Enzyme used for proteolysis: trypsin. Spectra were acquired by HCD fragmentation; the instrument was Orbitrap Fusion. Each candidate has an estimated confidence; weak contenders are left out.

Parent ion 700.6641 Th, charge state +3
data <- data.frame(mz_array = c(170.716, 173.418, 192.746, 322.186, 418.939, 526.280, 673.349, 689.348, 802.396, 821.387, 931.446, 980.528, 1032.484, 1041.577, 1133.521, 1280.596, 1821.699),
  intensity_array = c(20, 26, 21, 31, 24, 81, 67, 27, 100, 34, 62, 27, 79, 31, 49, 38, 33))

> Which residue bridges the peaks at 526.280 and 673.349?
Gap: 147.069 | Match: phenylalanine (F) | Residue mass: 147.068

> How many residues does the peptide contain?
17 residues long.

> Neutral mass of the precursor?
2098.970 Da [(m/z − 1.00728) × 3].

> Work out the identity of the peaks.
y(2)+: 322.186
y(4)+: 526.280
y(5)+: 673.349
y(6)+: 802.396
y(7)+: 931.446
y(8)+: 1032.484
y(9)+: 1133.521
y(10)+: 1280.596
b(6)+: 689.348

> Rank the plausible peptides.
#1 FAEEIVMFTTEEFGFFR (firm)

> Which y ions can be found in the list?
y2, y4, y5, y6, y7, y8, y9 and y10.

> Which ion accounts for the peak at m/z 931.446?
The peak at m/z 931.446 is assigned to y(7)+, which represents the last 7 residues (EEFGFFR), charge 1+.

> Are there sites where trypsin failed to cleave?
Missed cleavages: none.

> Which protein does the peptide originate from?
Argininosuccinate lyase (argH, A0A0D8FQB4), residues 251 to 267.